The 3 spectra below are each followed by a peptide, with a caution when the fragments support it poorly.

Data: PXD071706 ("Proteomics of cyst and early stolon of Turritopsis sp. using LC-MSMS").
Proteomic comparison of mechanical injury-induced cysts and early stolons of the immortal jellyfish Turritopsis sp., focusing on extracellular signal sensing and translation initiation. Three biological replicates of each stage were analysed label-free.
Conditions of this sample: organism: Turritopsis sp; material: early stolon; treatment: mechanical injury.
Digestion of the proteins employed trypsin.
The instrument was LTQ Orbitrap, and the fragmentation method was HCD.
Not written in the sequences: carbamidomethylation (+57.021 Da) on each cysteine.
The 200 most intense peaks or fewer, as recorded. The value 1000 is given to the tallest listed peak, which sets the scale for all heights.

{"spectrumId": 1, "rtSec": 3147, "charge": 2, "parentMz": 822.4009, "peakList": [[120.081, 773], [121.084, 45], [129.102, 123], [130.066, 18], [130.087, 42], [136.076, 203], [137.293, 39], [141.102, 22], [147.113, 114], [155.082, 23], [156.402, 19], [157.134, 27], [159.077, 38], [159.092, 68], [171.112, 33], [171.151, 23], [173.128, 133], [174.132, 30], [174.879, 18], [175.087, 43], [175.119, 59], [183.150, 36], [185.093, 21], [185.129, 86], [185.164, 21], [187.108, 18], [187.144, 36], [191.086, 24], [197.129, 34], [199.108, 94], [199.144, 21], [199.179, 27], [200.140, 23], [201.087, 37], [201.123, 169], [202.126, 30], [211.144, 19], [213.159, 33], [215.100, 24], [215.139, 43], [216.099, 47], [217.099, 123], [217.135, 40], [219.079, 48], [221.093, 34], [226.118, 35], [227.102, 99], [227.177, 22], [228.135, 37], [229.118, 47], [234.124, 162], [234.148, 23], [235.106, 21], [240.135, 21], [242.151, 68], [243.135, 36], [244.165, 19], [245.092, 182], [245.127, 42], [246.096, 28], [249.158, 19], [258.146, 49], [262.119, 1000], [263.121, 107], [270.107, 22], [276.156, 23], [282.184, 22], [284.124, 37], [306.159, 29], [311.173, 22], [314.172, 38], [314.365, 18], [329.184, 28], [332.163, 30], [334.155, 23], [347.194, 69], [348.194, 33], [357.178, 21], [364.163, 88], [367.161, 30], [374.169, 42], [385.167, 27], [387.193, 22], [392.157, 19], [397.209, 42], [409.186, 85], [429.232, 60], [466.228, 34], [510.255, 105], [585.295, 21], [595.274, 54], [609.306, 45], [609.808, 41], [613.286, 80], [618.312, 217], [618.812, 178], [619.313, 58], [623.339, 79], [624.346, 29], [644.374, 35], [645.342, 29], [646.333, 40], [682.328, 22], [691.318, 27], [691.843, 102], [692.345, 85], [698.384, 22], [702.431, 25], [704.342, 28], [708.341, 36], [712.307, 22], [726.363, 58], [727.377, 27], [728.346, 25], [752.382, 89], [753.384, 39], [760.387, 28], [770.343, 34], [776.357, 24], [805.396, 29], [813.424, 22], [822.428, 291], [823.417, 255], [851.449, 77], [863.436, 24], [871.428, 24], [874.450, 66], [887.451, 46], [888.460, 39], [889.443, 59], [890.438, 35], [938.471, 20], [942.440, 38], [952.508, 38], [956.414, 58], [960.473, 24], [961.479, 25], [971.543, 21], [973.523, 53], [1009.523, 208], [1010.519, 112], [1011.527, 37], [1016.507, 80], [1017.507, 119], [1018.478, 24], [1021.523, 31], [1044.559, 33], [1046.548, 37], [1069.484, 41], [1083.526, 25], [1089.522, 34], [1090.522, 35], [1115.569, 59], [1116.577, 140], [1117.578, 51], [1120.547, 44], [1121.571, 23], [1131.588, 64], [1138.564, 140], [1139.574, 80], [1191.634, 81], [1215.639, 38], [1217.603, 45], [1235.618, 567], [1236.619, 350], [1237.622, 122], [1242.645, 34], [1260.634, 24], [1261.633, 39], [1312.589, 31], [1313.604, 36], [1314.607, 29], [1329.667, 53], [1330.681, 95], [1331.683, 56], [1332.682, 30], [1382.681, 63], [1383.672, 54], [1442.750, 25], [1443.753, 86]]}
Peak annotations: none
Sequence: no confident match
Measured neutral mass: 1642.787 Da

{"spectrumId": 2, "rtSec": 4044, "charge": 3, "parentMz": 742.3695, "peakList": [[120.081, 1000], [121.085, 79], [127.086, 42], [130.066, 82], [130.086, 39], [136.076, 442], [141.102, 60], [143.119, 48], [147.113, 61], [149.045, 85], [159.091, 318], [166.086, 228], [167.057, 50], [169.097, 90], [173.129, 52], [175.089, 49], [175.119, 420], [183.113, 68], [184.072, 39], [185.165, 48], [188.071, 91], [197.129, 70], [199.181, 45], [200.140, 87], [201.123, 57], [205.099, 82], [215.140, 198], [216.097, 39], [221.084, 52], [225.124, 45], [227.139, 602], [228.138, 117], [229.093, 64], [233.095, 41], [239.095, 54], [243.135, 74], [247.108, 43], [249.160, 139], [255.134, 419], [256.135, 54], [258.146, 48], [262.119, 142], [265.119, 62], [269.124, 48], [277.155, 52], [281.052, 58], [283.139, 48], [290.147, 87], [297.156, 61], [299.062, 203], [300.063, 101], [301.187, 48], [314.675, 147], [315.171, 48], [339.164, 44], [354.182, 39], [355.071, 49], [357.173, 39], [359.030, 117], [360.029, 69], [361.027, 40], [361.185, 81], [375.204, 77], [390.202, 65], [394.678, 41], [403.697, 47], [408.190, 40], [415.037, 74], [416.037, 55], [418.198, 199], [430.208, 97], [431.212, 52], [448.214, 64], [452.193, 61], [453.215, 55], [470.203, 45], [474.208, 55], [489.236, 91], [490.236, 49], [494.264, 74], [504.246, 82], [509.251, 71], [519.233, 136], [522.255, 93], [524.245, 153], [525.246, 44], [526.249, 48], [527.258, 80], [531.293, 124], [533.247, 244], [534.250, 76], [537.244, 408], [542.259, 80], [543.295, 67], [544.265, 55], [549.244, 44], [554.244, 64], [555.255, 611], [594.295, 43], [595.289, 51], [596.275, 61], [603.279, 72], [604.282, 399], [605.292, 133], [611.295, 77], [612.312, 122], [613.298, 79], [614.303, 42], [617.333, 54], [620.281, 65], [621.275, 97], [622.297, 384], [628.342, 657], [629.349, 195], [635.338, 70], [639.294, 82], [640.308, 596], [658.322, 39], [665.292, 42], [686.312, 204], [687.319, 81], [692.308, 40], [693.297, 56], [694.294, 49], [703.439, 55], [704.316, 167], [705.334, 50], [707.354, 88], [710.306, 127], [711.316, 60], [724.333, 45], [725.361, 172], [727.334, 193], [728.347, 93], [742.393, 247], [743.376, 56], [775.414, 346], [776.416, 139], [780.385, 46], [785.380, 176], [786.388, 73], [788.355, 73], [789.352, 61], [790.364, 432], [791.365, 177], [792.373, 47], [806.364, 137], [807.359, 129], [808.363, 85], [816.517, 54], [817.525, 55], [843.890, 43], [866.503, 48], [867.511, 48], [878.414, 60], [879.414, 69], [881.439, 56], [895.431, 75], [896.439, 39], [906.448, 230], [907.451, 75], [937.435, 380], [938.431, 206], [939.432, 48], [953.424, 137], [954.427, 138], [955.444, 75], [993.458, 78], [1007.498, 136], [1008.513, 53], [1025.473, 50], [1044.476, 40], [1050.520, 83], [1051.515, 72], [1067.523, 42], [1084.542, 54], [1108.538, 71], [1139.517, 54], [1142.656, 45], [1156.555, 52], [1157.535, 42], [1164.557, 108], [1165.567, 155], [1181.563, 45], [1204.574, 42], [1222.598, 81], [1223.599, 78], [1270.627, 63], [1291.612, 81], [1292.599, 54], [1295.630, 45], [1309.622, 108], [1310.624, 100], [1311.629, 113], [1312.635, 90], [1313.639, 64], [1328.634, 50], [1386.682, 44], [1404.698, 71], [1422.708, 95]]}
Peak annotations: 175.119 is y1 +R, 290.147 is y2 +D, 361.185 is y3 +A, 531.293 is y5 +GI, 628.342 is y6 +P, 314.675 is y6++, 775.414 is y7 +F, 906.448 is y8 +M, 1007.498 is y9 +T, 504.246 is y9++, 1108.538 is y10 +T, 1165.567 is y11 +G, 1222.598 is y12 +G, 1309.622 is y13 +S, 1422.708 is y14 +L, 255.134 is b2 +[Delta:H(2)C(2)]-DL, 418.198 is b3 +Y, 489.236 is b4 +A, 603.279 is b5 +N, 1204.574 is y12-H2O, 1291.612 is y13-H2O, 1292.599 is y13-NH3, 1404.698 is y14-H2O, 686.312 is b6-H2O, 785.380 is b7-H2O, 227.139 is a2, 390.202 is a3, 173.129 is internal TV-CO, 183.113 is internal TV-H2O, 201.123 is internal TV, 205.099 is internal TM-CO, 216.097 is internal NT, 233.095 is internal TM, 249.160 is internal LY-CO, 258.146 is internal LSG, 277.155 is internal LY, 120.081 is immonium F, 136.076 is immonium Y, 121.085 is immonium F 13C, 256.135 is b2 13C, 490.236 is b4 13C, 629.349 is y6 13C, 687.319 is b6-H2O 13C, 776.416 is y7 13C, 786.388 is b7-H2O 13C, 907.451 is y8 13C, 1223.599 is y12 13C, 1310.624 is y13 13C, 1311.629 is y13 13C2, 1312.635 is y13 13C3
Sequence: [Delta:H(2)C(2)]-DLYANTVLSGGTTMFPGIADR
Conf.: 85%
Also possible: something unlisted, probability 15%
Matched intensity: 36%
Bonds covered: 17 of 20
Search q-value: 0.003
Measured neutral mass: 2224.087 Da

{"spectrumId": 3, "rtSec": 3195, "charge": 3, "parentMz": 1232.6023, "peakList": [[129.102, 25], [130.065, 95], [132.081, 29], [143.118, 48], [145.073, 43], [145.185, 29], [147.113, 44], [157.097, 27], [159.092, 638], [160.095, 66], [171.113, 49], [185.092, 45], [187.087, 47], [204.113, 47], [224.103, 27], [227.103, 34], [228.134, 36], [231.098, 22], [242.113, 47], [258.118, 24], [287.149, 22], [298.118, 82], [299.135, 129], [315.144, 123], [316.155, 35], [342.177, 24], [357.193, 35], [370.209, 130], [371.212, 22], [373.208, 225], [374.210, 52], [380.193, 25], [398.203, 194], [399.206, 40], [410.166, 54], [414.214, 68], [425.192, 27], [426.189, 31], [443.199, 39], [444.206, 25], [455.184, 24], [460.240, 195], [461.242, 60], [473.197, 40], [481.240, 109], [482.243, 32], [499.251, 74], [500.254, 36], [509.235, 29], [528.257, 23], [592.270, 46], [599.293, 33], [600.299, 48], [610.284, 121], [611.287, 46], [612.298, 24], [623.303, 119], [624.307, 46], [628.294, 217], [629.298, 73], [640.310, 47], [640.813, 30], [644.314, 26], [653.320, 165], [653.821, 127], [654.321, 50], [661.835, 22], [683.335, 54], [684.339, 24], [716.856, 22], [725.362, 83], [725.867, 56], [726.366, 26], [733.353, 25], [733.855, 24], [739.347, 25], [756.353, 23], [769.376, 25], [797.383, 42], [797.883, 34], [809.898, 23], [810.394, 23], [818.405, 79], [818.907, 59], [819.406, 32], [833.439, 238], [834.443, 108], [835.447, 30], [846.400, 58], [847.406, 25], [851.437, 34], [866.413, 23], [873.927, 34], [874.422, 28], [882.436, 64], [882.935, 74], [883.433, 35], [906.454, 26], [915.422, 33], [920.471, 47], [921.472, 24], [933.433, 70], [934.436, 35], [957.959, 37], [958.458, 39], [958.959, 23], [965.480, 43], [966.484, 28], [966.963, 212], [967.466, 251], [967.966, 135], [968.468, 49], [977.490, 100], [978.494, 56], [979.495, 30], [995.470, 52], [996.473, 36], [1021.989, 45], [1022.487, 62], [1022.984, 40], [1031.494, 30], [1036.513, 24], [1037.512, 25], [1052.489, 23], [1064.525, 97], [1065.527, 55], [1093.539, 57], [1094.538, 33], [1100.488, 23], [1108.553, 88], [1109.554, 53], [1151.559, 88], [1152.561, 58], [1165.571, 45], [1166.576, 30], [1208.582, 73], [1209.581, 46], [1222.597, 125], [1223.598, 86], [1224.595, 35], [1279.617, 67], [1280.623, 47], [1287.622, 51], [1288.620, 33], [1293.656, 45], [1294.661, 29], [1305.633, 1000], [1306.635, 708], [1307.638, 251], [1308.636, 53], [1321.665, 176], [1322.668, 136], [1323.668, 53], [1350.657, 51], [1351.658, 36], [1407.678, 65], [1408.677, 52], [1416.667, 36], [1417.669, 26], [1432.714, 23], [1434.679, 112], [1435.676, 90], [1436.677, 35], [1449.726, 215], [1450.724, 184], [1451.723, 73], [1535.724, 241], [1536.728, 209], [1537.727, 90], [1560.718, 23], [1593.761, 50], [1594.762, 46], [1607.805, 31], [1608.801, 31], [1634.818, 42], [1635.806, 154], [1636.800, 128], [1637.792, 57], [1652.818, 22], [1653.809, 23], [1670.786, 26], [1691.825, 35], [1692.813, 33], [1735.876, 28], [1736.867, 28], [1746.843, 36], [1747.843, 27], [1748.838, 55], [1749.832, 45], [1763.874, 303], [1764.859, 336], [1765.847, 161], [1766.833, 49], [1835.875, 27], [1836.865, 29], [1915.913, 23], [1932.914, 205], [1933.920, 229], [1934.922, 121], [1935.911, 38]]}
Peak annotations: 147.113 is y1 +K, 1321.665 is y12, 1165.571 is b12, 1293.656 is b13 +K, 1350.657 is b14 +G, 1449.726 is b15 +V, 725.362 is b15++, 1279.617 is b25++, 129.102 is y1-H2O, 1432.714 is b15-NH3, 716.856 is b15-NH3++, 1322.668 is a14, 725.867 is b15++ 13C, 726.366 is b15++ 13C2, 1166.576 is b12 13C, 1294.661 is b13 13C, 1323.668 is a14 13C, 1351.658 is b14 13C, 1450.724 is b15 13C, 1451.723 is b15 13C2
Sequence: ESANVGGKSTSFKGVDDLDFFIGDAAIDRPTYATK isolated at M+3
Conf.: 25%
Also possible: something unlisted, probability 75%
Measured neutral mass: 3694.785 Da (M+3 peak)